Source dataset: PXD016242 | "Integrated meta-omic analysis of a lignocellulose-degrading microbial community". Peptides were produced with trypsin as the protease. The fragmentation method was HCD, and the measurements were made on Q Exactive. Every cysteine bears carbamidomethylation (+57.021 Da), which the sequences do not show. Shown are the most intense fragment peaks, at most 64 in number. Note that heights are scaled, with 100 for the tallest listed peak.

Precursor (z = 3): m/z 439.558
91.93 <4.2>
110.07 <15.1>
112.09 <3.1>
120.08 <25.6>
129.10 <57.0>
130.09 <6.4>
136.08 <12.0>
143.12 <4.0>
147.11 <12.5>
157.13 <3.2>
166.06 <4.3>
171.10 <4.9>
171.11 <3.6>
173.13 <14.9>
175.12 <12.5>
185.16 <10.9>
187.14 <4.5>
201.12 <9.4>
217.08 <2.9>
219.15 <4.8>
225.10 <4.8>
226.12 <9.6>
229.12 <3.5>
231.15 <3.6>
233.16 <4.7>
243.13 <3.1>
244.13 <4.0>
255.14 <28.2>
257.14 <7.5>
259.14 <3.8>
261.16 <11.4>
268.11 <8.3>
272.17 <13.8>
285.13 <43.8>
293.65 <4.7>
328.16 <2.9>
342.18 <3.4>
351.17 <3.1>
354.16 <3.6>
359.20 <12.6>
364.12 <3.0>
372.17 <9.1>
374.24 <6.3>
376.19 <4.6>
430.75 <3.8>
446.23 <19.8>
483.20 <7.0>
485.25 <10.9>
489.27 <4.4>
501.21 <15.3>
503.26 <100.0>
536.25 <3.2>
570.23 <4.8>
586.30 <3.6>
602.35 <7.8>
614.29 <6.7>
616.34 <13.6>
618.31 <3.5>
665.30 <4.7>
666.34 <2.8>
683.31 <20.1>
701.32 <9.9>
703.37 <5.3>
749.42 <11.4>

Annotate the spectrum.
imm. H (110.07) | imm. R-NH3 (112.09) | imm. F (120.08) | int. LG-CO (143.12) | y3-H2O^2 (171.10) | int. LG (171.11) | int. IS-CO (173.13) | y1 (175.12) | int. IS (201.12) | int. SE (217.08) | int. HS (225.10) | y5-H2O^2 (243.13) | y2-NH3 (255.14) | a2 (257.14) | y2 (272.17) | b2 (285.13) | y3-NH3 (342.18) | b6^2 (351.17) | b3-H2O (354.16) | y3 (359.20) | b3 (372.17) | y4 (446.23) | b4-H2O (483.20) | y5-H2O (485.25) | b4 (501.21) | y5 (503.26) | a5 (586.30) | b5 (614.29) | y6 (616.34) | b6-H2O (683.31) | b6 (701.32) | y7 (703.37)

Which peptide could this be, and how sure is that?
FHSEISLGSSPR
Certainty: 99%

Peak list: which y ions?
y1, y2, y3, y4, y5, y6 and y7.

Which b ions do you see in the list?
b2, b3, b4, b5 and b6.

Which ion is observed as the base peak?
The ion at m/z 503.26 is y5, corresponding to the last 5 residues (GSSPR), charge 1+.